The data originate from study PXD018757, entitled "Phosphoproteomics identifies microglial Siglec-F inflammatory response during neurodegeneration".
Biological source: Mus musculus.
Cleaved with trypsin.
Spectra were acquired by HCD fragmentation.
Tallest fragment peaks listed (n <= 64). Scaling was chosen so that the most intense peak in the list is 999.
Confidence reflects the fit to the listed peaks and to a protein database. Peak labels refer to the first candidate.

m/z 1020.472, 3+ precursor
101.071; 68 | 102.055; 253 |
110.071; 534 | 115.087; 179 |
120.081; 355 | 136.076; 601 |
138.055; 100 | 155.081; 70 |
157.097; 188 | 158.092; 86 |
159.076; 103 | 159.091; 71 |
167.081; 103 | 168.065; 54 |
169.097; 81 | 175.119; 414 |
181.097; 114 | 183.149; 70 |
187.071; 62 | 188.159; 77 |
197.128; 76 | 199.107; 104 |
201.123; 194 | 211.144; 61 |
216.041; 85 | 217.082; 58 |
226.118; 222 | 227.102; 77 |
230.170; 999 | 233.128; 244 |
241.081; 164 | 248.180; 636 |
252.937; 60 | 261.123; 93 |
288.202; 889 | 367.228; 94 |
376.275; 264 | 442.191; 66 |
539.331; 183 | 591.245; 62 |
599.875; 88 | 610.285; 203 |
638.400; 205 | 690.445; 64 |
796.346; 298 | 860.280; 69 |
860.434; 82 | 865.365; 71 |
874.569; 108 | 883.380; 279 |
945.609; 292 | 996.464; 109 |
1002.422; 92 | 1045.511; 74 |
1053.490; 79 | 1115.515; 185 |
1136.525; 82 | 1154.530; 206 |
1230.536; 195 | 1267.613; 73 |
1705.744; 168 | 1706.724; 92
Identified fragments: [(101.07, "imm(Q)"), (102.06, "imm(E)"), (136.08, "imm(Y)"), (158.09, "y1-NH3+"), (175.12, "y1+"), (216.04, "imm(Y(ph))"), (230.17, "tag ion"), (288.20, "y2+"), (610.29, "b3+"), (796.35, "b5+"), (865.37, "b6-H2O+"), (883.38, "b6+"), (996.46, "b7+"), (1002.42, "y7+"), (1053.49, "b8+"), (1115.52, "y8+"), (1136.53, "b9-H2O+"), (1154.53, "b9+"), (1230.54, "y9+"), (1267.61, "b10+"), (1705.74, "y13+")]
Proposed peptide: [+229.1629]-C[+57.0215]GYGESLGTLSPYSQDIY[+79.9663]ENLDLR
Chance of being right: 0.99
Mods: a TMT 6/10/11-plex tag on the N-terminus, carbamidomethylation on C1 and phosphorylation on Y18 | Calculated mass: 3058.3834 Da | Organism: Mus musculus | Precursor neutral mass: 3058.394 Da